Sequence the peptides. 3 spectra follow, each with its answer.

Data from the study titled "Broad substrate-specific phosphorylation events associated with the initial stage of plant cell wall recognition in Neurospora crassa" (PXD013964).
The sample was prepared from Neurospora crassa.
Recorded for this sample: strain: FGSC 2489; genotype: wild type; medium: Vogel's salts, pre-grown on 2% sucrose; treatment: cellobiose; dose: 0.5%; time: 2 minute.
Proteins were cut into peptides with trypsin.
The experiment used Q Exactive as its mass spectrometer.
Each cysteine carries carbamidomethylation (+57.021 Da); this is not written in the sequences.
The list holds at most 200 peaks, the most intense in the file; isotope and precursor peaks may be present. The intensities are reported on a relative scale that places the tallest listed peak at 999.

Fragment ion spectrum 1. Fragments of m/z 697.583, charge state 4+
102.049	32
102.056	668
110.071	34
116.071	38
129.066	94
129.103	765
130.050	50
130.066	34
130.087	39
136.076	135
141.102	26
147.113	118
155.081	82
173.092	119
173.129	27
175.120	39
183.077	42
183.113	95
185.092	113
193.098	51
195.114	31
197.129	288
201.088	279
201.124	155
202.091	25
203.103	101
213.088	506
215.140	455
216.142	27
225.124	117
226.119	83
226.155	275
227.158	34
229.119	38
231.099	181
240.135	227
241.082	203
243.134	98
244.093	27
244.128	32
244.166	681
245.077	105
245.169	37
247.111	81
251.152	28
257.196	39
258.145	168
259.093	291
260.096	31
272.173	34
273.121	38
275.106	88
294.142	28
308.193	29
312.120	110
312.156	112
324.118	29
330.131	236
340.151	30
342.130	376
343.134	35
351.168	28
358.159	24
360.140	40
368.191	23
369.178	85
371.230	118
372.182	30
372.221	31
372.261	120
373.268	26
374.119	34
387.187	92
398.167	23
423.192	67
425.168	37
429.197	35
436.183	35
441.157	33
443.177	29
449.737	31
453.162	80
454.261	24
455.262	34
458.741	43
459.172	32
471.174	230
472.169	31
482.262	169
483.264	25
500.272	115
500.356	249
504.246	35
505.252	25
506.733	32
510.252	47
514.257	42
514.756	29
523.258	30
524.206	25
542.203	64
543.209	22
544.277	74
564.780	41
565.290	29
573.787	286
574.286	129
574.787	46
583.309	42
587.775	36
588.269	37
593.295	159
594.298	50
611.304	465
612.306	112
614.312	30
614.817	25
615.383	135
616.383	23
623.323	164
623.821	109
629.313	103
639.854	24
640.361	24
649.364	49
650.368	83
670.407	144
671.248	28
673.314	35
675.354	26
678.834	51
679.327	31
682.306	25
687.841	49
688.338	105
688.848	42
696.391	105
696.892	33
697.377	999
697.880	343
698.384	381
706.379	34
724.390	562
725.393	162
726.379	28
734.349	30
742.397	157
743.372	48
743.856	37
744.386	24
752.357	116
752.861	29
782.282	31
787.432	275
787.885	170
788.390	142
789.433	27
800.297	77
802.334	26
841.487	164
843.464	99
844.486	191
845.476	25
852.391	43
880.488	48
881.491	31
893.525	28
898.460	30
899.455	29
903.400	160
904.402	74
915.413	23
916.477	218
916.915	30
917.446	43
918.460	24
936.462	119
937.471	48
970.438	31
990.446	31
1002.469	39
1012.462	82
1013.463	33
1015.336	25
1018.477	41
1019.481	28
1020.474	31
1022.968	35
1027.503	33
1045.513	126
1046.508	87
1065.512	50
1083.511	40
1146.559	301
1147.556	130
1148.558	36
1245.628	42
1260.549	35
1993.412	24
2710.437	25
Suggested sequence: EIEKEIPDEEAEEVTEEGDDKKPK at M+1
Chance of being right: 99%
Calculated monoisotopic mass: 2785.3029 Da; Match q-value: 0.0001; From protein: Heat shock protein 80 (hsp80, Q1K7L5)
Interpreted peaks: 129.10 (y1-H2O+) | 244.17 (y2+) | 102.06 (a1+) | 724.39 (b6-H2O+) | 213.09 (int(PD)) | 611.30 (b5-H2O+) | 215.14 (a2+) | 342.13 (int(PDE)) | 1146.56 (y10+) | 259.09 (int(EE)) | 573.79 (y10++) | 201.09 (int(EA)) | 787.43 (y7+) | 226.16 (y2-H2O+) | 500.36 (y4+) | 330.13 (int(EEA)) | 471.17 (int(PDEE)) | 240.14 (int(EK-H2O)) | 916.48 (y8+) | 241.08 (int(EE-H2O)) | 231.10 (int(TE)) | 787.89 (y14++) | 482.26 (b4-H2O+) | 258.15 (int(EK)) | 623.32 (y11++) | 725.39 (b6-H2O+ iso1) | 742.40 (b6+) | 201.12 (int(VT)) | 788.39 (y14++ iso1) | 615.38 (y5+) | 1147.56 (y10+ iso1) | 574.29 (y10++ iso1) | 1045.51 (y9+) | 372.26 (y3+) | 936.46 (b8-H2O+) | 173.09 (int(EA-CO)) | 147.11 (y1+) | 371.23 (int(IEK)) | 225.12 (b2-H2O+) | 752.36 (y13++) | 500.27 (b4+) | 185.09 (int(PD-CO)) | 612.31 (b5-H2O+ iso1) | 312.12 (int(EEA-H2O)) | 623.82 (y11++ iso1) | 688.34 (y12++ iso1) | 245.08 (int(DE)) | 629.31 (b5+) | 203.10 (int(TE-CO)) | 243.13 (b2+) | 183.11 (int(VT-H2O)) | 387.19 (int(EKE)) | 1046.51 (y9+ iso1) | 369.18 (int(EKE-H2O)) | 678.83 (y12-H2O++) | 1065.51 (b9-H2O+) | 687.84 (y12++) | 937.47 (b8-H2O+ iso1) | 574.79 (y10++ iso2) | 458.74 (y8++) | 852.39 (y15++) | 1245.63 (y11+) | 183.08 (int(EA-H2O)) | 514.26 (y9-H2O++) | 564.78 (y10-H2O++) | 1083.51 (b9+) | 360.14 (int(TEE)) | 257.20 (int(KK)) | 130.09 (y1-NH3+) | 229.12 (int(EV)) | 245.17 (y2+ iso1) | 743.86 (y13-NH3++) | 1148.56 (y10+ iso2) | 1022.97 (y18++) | 343.13 (int(PDE) iso1) | 429.20 (int(AEEV)) | 227.16 (y2-H2O+ iso1) | 374.12 (int(DEE)) | 1027.50 (y9-H2O+) | 459.17 (int(EEAE)) | 244.13 (int(DK)) | 679.33 (y12-NH3++) | 449.74 (y8-H2O++) | 260.10 (int(EE) iso1) | 372.18 (b3+) | 614.31 (y11-H2O++) | 523.26 (y9++) | 898.46 (y8-H2O+) | 340.15 (int(EEV-H2O)) | 916.92 (y16++) | 308.19 (y5++) | 514.76 (y9-H2O++ iso1) | 752.86 (y13++ iso1) | 324.12 (int(PDE-H2O)) | 671.25 (int(PDEEAE)) | 173.13 (int(VT-CO)) | 216.14 (a2+ iso1) | 373.27 (y3+ iso1) | 202.09 (int(EA) iso1) | 682.31 (y18+++) | 614.82 (y11-H2O++ iso1) | 483.26 (b4-H2O+ iso1) | 358.16 (int(EEV)) | 616.38 (y5+ iso1)

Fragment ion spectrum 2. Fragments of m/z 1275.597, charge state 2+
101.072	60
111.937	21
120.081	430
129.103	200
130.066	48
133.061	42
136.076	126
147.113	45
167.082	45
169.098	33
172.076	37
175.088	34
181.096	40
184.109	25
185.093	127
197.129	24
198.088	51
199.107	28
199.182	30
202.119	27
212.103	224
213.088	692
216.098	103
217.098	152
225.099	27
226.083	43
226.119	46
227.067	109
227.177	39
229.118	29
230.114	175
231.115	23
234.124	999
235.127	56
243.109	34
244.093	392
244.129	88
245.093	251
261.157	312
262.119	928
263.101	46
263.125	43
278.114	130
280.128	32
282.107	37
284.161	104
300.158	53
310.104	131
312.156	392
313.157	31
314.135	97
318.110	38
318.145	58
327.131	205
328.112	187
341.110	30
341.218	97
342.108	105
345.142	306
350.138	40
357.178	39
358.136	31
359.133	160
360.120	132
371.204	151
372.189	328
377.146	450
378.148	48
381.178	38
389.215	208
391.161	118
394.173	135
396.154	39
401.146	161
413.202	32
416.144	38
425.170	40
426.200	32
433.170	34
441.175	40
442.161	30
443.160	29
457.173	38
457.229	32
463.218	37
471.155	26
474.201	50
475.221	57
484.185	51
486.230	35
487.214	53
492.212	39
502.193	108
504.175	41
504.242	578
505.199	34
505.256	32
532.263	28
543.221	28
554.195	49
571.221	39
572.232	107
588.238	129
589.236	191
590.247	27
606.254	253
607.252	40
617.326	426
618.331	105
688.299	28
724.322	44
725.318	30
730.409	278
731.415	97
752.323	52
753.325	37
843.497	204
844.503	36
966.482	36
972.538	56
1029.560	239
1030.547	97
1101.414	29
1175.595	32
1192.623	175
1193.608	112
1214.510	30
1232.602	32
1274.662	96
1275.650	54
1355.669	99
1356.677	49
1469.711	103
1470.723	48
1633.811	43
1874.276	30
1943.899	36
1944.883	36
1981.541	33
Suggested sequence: NFDQTPDVYNYYGELLLDQNK at M+1
Chance of being right: 98%
Calculated monoisotopic mass: 2548.1758 Da; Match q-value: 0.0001; From protein: Mitochondrial import receptor subunit tom70 (tom70, P23231)
Interpreted peaks: 234.12 (a2+) | 262.12 (b2+) | 213.09 (int(PD)) | 504.24 (y4+) | 377.15 (b3+) | 120.08 (imm. F) | 617.33 (y5+) | 312.16 (int(PDV)) | 244.09 (int(DQ)) | 372.19 (y3-NH3+) | 261.16 (y2+) | 345.14 (int(DQT)) | 730.41 (y6+) | 606.25 (b5+) | 245.09 (b2-NH3+) | 1029.56 (y9+) | 212.10 (int(QT-H2O)) | 389.22 (y3+) | 327.13 (int(DQT-H2O)) | 843.50 (y7+) | 129.10 (y1-H2O+) | 589.24 (b5-H2O+ iso1) | 230.11 (int(QT)) | 1192.62 (y10+) | 359.13 (b3-H2O+) | 371.20 (y3-H2O+) | 360.12 (b3-NH3+) | 278.11 (int(YN)) | 588.24 (b5-H2O+) | 185.09 (int(PD-CO)) | 136.08 (imm. Y) | 391.16 (int(FDQ)) | 618.33 (y5+ iso1) | 216.10 (int(DQ-CO)) | 314.14 (int(TPD)) | 731.42 (y6+ iso1) | 244.13 (y2-NH3+) | 101.07 (imm. Q) | 475.22 (int(PDVY)) | 235.13 (a2+ iso1) | 972.54 (y8+) | 300.16 (int(GEL)) | 487.21 (y4-NH3+) | 752.32 (int(PDVYNY)) | 378.15 (b3+ iso1) | 263.10 (int(FD)) | 147.11 (y1+) | 263.13 (b2+ iso1) | 441.18 (int(YNY)) | 181.10 (int(TP-H2O)) | 350.14 (int(YGE)) | 607.25 (b5+ iso1) | 227.18 (int(LL)) | 357.18 (int(LDQ)) | 492.21 (int(FDQT)) | 753.33 (int(PDVYNY) iso1) | 463.22 (int(YGEL)) | 844.50 (y7+ iso1) | 486.23 (y4-H2O+) | 243.11 (int(QN)) | 413.20 (int(TPDV)) | 1175.60 (y10-NH3+) | 358.14 (int(DQN)) | 313.16 (int(PDV) iso1) | 199.18 (int(LL-CO)) | 229.12 (int(LD)) | 199.11 (int(TP)) | 202.12 (int(QT-CO)) | 231.12 (int(QT) iso1)

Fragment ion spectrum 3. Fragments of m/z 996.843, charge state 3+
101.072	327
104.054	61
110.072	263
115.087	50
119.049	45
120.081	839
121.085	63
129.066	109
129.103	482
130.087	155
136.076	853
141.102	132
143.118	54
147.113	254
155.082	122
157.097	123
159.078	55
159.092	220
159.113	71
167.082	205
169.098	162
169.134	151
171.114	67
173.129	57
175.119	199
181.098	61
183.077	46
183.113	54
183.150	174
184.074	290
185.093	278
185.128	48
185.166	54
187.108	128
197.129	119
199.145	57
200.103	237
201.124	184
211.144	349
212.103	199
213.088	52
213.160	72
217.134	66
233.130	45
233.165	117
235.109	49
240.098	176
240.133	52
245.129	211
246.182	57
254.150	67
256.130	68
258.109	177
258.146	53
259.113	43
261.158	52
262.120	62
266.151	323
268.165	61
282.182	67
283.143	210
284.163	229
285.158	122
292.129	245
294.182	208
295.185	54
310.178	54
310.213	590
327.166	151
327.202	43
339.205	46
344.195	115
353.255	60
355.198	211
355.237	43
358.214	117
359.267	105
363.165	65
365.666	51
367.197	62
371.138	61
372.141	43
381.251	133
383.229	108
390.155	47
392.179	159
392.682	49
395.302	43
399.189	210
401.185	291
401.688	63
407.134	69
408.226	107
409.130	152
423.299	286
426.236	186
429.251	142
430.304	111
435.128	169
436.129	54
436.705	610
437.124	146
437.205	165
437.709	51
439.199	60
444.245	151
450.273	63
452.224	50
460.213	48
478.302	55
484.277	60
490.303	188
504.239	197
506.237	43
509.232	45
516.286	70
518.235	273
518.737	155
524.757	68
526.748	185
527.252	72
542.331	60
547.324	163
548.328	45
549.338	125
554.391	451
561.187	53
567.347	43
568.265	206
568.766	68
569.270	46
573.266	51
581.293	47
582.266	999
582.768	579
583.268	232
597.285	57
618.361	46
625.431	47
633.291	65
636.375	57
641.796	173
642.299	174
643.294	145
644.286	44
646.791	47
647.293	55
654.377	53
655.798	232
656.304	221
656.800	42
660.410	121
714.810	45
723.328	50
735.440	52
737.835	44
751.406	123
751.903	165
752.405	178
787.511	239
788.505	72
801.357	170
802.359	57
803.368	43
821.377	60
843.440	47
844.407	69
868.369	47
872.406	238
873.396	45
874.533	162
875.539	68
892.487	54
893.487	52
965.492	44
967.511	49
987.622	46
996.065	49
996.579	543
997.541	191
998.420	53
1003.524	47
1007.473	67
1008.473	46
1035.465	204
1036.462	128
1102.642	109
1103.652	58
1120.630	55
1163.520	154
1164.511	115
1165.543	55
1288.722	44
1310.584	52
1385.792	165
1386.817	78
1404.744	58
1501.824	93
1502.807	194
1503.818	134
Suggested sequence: DRFSHSAAYQFYQPSVDLSPFIALVK at M+2
Chance of being right: 95%
Calculated monoisotopic mass: 2985.5025 Da; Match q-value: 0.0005; From protein: Protein pbn1 (pbn1, Q7RYM7)
Interpreted peaks: 582.27 (b10++) | 136.08 (imm. Y) | 120.08 (imm. F) | 436.71 (b8++) | 582.77 (b10++ iso1) | 129.10 (y1-H2O+) | 101.07 (imm. Q) | 401.19 (b7++) | 518.24 (b9++) | 110.07 (imm. H) | 147.11 (y1+) | 787.51 (y7+) | 872.41 (b8+) | 583.27 (b10++ iso2) | 655.80 (b11++) | 656.30 (b11++ iso1) | 399.19 (int(PSVD)) | 1035.47 (b9+) | 801.36 (b7+) | 437.21 (b8++ iso1) | 1385.79 (y13+) | 874.53 (y8+) | 392.18 (b7-H2O++) | 130.09 (y1-NH3+) | 518.74 (b9++ iso1) | 1163.52 (b10+) | 643.29 (b5+) | 429.25 (int(PFIA)) | 1036.46 (b9+ iso1) | 358.21 (int(PFI)) | 430.30 (y4+) | 1102.64 (y10+) | 359.27 (y3+) | 844.41 (a8+) | 875.54 (y8+ iso1) | 1007.47 (a9+) | 363.17 (int(AYQ)) | 121.09 (imm. F iso1) | 401.69 (b7++ iso1) | 542.33 (int(PFIAL)) | 439.20 (int(YQF)) | 1103.65 (y10+ iso1) | 246.18 (y2+) | 636.38 (y12-NH3++) | 802.36 (b7+ iso1) | 647.29 (b11-NH3++) | 1310.58 (b11+) | 365.67 (b6++) | 573.27 (b10-H2O++) | 437.71 (b8++ iso2) | 392.68 (b7-H2O++ iso1) | 967.51 (y17-H2O++) | 646.79 (b11-H2O++) | 1008.47 (a9+ iso1) | 987.62 (y9+) | 509.23 (b9-H2O++) | 803.37 (b7+ iso2) | 506.24 (b4+) | 656.80 (b11++ iso2)